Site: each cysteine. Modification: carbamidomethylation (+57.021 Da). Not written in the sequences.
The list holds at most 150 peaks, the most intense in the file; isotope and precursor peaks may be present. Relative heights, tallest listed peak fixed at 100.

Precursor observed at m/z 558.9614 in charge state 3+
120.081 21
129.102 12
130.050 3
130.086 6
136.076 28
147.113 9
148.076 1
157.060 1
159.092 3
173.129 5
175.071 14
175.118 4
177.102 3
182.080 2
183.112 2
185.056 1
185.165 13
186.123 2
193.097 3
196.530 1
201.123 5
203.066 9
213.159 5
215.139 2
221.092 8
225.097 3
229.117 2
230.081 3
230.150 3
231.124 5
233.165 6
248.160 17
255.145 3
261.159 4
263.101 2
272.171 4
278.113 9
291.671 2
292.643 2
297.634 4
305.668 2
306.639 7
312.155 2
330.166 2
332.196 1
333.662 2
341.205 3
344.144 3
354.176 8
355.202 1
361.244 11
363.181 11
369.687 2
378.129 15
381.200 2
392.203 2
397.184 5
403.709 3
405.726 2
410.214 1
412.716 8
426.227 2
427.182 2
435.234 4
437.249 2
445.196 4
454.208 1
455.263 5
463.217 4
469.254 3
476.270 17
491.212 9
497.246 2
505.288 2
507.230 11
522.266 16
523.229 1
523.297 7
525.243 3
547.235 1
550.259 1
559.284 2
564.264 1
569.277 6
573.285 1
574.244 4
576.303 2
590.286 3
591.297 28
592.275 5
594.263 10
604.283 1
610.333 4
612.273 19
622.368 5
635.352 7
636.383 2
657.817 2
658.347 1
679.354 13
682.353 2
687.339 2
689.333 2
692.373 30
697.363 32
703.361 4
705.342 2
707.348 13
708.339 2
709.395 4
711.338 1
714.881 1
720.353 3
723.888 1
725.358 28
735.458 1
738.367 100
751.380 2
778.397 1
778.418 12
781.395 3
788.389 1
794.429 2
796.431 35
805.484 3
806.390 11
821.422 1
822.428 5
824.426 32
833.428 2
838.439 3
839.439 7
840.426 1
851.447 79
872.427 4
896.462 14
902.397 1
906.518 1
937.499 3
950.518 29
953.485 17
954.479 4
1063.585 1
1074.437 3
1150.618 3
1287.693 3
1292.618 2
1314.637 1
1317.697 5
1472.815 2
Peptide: DSGKHSLVIFDDLTK (prob. 0.99)
Formula: C74H119N19O25; Calculated monoisotopic mass: 1673.8625 Da; Precursor error: -0.0 ppm; Intensity explained: 65%; Bonds covered: 12 of 14; Protein's organism: Sordaria macrospora; Measured neutral mass: 1673.862 Da; Order not shown by the fragments: D1-S2, G3-K4
Marked peaks: 147.113 -> y1, 248.160 -> y2, 361.244 -> y3, 476.270 -> y4, 591.297 -> y5, 738.367 -> y6, 369.687 -> y6++, 851.447 -> y7, 426.227 -> y7++, 950.518 -> y8, 1287.693 -> y11, 1472.815 -> y13, 203.066 -> b2, 525.243 -> b5, 612.273 -> b6, 306.639 -> b6++, 725.358 -> b7, 363.181 -> b7++, 824.426 -> b8, 412.716 -> b8++, 469.254 -> b9++, 1314.637 -> b12, 657.817 -> b12++, 129.102 -> y1-H2O, 130.086 -> y1-NH3, 230.150 -> y2-H2O, 573.285 -> y5-H2O, 720.353 -> y6-H2O, 523.297 -> y9-H2O++, 185.056 -> b2-H2O, 507.230 -> b5-H2O, 594.263 -> b6-H2O, 297.634 -> b6-H2O++, 707.348 -> b7-H2O, 354.176 -> b7-H2O++, 403.709 -> b8-H2O++, 175.071 -> a2, 497.246 -> a5, 697.363 -> a7, 796.431 -> a8, 173.129 -> internal-SL-CO, 183.112 -> internal-SL-H2O, 185.165 -> internal-LV-CO, 186.123 -> internal-GK, 201.123 -> internal-SL, 213.159 -> internal-LV, 215.139 -> internal-LT, 225.097 -> internal-HS, 229.117 -> internal-DL, 233.165 -> internal-IF-CO, 261.159 -> internal-IF, 263.101 -> internal-FD, 312.155 -> internal-DLT-H2O, 330.166 -> internal-DLT, 344.144 -> internal-DDL, 378.129 -> internal-FDD, 410.214 -> internal-SGKH, 437.249 -> internal-HSLV, 491.212 -> internal-IFDD, 120.081 -> imm(F)

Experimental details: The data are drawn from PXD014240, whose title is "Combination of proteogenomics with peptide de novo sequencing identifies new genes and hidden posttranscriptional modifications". The sample comes from Sordaria macrospora. Sample conditions: strain: R19027 (wild type); genotype: wild type; genome: PRJNA391581; material: mycelium; time: 7 days; medium: BMM liquid medium; method: trypsin digestion, pH 8. The digest was prepared with trypsin.